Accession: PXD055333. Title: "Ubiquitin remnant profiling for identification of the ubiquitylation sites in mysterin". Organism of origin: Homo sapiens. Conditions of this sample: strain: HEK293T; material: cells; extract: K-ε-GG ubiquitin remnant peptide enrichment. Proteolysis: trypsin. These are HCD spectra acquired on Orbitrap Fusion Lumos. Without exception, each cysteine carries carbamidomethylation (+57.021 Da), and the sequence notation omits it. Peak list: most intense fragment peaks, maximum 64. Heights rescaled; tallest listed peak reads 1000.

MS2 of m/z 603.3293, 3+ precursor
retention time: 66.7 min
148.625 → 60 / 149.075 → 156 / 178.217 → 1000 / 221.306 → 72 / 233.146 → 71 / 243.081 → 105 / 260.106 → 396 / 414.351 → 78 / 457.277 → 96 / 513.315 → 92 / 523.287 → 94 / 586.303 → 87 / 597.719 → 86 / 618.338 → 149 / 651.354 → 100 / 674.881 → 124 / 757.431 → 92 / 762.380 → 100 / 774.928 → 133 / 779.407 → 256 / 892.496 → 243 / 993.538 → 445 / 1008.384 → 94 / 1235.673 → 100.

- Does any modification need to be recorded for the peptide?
  The answer is yes: a diglycine remnant of ubiquitin on K6.

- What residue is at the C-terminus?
  K, that is, lysine.

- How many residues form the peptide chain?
  14 residues in total.

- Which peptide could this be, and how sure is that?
  1. MQVTLK(gg)TLQQQTFK | 99%

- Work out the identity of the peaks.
  y4 523.287 | y5 651.354 | y6 779.407 | y7 892.496 | y8 993.538 | y9 1235.673 | y9++ 618.338 | y10++ 674.881 | y12++ 774.928 | b2 260.106 | y6-NH3 762.380 | b2-NH3 243.081 | int(TLK(gg)) 457.277

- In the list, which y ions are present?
  y4, y5, y6, y7, y8, y9, y10 and y12.